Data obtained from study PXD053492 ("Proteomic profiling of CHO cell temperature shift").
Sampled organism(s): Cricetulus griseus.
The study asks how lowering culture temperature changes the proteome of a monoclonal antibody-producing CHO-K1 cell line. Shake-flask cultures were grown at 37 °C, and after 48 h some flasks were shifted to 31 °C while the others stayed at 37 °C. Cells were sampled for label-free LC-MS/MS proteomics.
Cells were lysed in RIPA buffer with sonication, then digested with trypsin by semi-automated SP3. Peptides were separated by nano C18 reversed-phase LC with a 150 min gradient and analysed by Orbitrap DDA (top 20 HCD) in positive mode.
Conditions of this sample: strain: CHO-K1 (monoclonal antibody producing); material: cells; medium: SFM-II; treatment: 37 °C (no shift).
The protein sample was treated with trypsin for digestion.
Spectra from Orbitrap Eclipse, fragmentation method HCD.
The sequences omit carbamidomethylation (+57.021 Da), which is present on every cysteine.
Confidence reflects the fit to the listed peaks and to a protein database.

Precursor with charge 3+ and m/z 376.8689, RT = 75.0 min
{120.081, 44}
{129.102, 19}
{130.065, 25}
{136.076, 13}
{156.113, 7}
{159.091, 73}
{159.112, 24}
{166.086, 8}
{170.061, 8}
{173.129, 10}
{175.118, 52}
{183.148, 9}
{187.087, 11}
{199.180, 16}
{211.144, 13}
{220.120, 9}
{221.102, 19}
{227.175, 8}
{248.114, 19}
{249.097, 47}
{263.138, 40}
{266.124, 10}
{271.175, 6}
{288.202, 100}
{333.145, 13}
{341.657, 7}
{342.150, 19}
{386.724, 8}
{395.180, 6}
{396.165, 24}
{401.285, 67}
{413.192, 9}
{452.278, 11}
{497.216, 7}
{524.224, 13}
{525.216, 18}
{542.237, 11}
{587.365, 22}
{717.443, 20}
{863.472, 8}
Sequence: QHFEWLLR
How sure: confident
Other possibilities: none close
Modified residues: none
Chemical formula: C54H77N15O12
Calculated mass: 1127.5876 Da
Error: -2.4 ppm
Share of listed intensity explained: 63%
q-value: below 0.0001
Observed mass: 1127.585 Da
Order not shown by the fragments: Q1-H2
Annotation: imm F 120.081, imm W 159.091, y1 175.118, int(LL-CO) 199.180, int(LL) 227.175, b2-H2O 248.114, b2-NH3 249.097, b2 266.124, y2-NH3 271.175, y2 288.202, b3-H2O 395.180, b3-NH3 396.165, y3 401.285, b3 413.192, b4-H2O 524.224, b4 542.237, y4 587.365, y6 863.472